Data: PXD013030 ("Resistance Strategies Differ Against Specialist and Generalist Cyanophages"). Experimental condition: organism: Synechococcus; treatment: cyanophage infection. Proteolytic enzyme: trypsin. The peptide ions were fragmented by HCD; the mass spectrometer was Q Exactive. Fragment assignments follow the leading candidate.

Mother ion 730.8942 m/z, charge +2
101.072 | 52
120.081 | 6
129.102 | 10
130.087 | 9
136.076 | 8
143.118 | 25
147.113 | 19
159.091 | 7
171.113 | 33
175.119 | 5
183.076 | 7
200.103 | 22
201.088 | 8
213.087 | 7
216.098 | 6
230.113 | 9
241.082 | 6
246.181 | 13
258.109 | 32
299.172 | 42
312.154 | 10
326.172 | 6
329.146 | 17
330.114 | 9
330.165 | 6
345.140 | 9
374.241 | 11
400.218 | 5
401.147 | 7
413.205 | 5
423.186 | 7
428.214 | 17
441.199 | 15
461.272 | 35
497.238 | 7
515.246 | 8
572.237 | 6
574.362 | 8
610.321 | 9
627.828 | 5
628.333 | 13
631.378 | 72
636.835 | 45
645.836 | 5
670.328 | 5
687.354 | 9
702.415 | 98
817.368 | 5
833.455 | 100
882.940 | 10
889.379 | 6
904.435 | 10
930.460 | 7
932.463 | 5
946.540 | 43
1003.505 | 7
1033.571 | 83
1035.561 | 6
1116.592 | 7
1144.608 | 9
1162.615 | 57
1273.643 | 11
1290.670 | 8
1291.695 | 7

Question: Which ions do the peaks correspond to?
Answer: y1 at 147.113; y2 at 246.181; y3 at 374.241; y4 at 461.272; y5 at 574.362; y6 at 631.378; y7 at 702.415; y8 at 833.455; y9 at 946.540; y10 at 1033.571; y11 at 1162.615; y12 at 1290.670; y12++ at 645.836; b2 at 171.113; b3 at 299.172; b4 at 428.214; b5 at 515.246; b6 at 628.333; y1-H2O at 129.102; y1-NH3 at 130.087; y11-H2O at 1144.608; y12-NH3 at 1273.643; y12-H2O++ at 636.835; b5-H2O at 497.238; b6-H2O at 610.321; a2 at 143.118; a4 at 400.218; int AQ at 200.103; int SQ at 216.098; int QE-CO at 230.113; int QE at 258.109; int ESL-H2O at 312.154; int AQE at 329.146; int ESL at 330.165; int QES at 345.140; immonium Q at 101.072

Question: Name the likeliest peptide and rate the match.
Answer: VAQESLMAGLSQVK
ID confidence: 0.99

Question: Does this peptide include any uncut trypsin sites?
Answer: No site was missed.

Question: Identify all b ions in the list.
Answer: b2, b3, b4, b5 and b6.